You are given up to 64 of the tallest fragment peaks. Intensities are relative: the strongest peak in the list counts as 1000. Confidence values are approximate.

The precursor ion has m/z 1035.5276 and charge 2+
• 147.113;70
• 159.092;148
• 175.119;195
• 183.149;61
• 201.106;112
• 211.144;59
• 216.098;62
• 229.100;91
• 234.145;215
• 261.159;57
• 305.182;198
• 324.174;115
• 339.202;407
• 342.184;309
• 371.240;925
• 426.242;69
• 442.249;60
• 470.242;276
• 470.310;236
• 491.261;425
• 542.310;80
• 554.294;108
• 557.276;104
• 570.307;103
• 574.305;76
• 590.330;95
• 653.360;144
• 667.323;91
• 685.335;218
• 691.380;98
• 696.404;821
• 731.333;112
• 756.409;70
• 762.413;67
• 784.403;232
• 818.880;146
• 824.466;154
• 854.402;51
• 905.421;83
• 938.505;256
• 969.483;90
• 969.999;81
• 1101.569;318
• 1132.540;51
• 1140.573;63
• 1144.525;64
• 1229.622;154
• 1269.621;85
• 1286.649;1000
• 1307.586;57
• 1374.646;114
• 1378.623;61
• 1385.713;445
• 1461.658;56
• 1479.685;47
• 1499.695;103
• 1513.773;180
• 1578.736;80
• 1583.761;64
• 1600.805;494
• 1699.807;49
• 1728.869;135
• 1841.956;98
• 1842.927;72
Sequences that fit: {"MPLQSQVGQYNQPEVPVR": "99%"}
Molecular formula: C90H144N26O28S
Precursor mass error: +2.0 ppm
Intensity explained: 75%
Bond coverage: 15 of 17
Protein match: Transcription factor 20 (Tcf20, Q9EPQ8)
Location: 366-383
Order not shown by the fragments: P13-E14, P16-V17
Fragment ions: 175.119 is y1+ | 371.240 is y3+ | 470.310 is y4+ | 696.404 is y6+ | 824.466 is y7+ | 938.505 is y8+ | 1101.569 is y9+ | 1229.622 is y10+ | 1286.649 is y11+ | 1385.713 is y12+ | 1513.773 is y13+ | 1600.805 is y14+ | 1728.869 is y15+ | 1841.956 is y16+ | 969.999 is y17++ | 229.100 is b2+ | 342.184 is b3+ | 470.242 is b4+ | 557.276 is b5+ | 685.335 is b6+ | 784.403 is b7+ | 969.483 is b9+ | 1132.540 is b10+ | 1374.646 is b12+ | 1699.807 is b15+ | 1269.621 is y11-NH3+ | 324.174 is b3-H2O+ | 667.323 is b6-H2O+ | 201.106 is a2+ | 442.249 is a4+ | 756.409 is a7+ | 183.149 is internal-PL-CO | 211.144 is internal-PL | 216.098 is internal-QS | 339.202 is internal-PLQ | 554.294 is internal-PLQSQ | 653.360 is internal-PLQSQV
Looks chimeric with: LFTAHNNMTNYATVWASK (2+), giving 147.113 is y1+ | 234.145 is y2+ | 261.159 is b2+ | 305.182 is y3+ | 491.261 is y4+ | 570.307 is b5+ | 590.330 is y5+ | 691.380 is y6+ | 762.413 is y7+ | 1140.573 is y10+ | 1144.525 is b10+ | 1307.586 is b11+ | 1378.623 is b12+ | 1499.695 is y13+ | 1578.736 is b14+

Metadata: Derived from Mus musculus. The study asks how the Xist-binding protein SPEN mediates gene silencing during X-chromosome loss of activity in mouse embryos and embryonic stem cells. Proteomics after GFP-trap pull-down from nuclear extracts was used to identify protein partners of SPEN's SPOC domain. Conditions of this sample: material: nuclear extract; extract: GFP-trap immunoprecipitate. The proteins underwent trypsin digestion. Recorded with HCD fragmentation (instrument: Q Exactive HF-X).